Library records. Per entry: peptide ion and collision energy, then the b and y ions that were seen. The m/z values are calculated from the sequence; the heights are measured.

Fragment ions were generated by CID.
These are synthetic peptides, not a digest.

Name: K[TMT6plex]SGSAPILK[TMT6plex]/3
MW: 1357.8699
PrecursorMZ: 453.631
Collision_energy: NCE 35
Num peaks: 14
245.184 20 y2 2+
376.276 380 y1
379.224 410 b6 2+
435.766 110 b7 2+
445.297 30 b2
457.797 20 y7 2+
489.360 360 y2
492.308 100 b8 2+
501.313 250 y8 2+
502.319 20 b3
602.444 999 y3
757.441 10 b6
870.525 20 b7
983.609 10 b8

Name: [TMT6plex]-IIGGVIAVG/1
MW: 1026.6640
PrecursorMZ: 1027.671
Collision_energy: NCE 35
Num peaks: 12
343.254 488 b1
456.338 422 b2
458.297 244 y5
513.360 289 b3
515.319 178 y6
570.381 488 b4
572.340 688 y7
669.450 999 b5
685.424 22 y8
782.534 621 b6
853.571 555 b7
952.639 333 b8

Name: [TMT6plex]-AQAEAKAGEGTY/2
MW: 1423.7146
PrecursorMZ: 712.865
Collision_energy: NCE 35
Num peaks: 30
283.129 44 y2
301.207 118 b1
340.150 44 y3
398.695 132 y8 2+
414.742 29 b6 2+
429.266 191 b2
450.261 132 b7 2+
463.217 15 y9 2+
469.193 44 y4
478.772 59 b8 2+
498.735 59 y10 2+
500.303 220 b3
526.214 220 y5
543.293 397 b9 2+
562.765 103 y11 2+
571.804 132 b10 2+
597.251 294 y6
622.328 720 b11 2+
629.346 999 b4
700.383 793 b5
725.346 103 y7
796.384 279 y8
828.478 808 b6
899.515 514 b7
925.426 44 y9
956.536 162 b8
996.463 59 y10
1085.579 147 b9
1124.522 44 y11
1142.600 29 b10

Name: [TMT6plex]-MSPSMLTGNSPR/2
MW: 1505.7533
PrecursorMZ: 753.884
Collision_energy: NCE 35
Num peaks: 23
272.172 61 y2
359.204 122 y3
361.211 540 b1
448.243 500 b2
473.247 143 y4
481.740 20 y9 2+
530.268 173 y5
545.295 31 b3
573.782 51 y11 2+
631.316 275 y6
632.328 194 b4
744.400 968 y7
763.368 153 b5
875.440 173 y8
876.452 336 b6
962.472 133 y9
977.500 214 b7
1034.521 112 b8
1059.525 999 y10
1146.557 968 y11
1148.564 336 b9
1235.596 204 b10
1332.649 163 b11

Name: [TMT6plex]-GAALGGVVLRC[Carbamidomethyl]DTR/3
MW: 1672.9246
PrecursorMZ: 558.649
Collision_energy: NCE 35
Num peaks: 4
276.167 200 y2
656.393 10 b6
699.890 999 b12 2+
750.414 10 b13 2+

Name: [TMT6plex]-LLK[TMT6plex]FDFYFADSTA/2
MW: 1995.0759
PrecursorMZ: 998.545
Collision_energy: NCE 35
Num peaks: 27
343.254 30 b1
393.162 20 y4
456.338 70 b2
464.199 20 y5
611.267 80 y6
611.884 60 b6 2+
693.415 310 b7 2+
766.950 240 b8 2+
770.880 20 y11 2+
774.330 10 y7
802.468 230 b9 2+
813.596 70 b3
827.422 30 y12 2+
859.982 999 b10 2+
903.498 480 b11 2+
921.399 100 y8
954.021 220 b12 2+
960.665 40 b4
1036.426 10 y9
1075.692 250 b5
1222.760 70 b6
1385.823 80 b7
1532.892 30 b8
1540.752 60 y11
1603.929 20 b9
1653.836 20 y12
1805.988 10 b11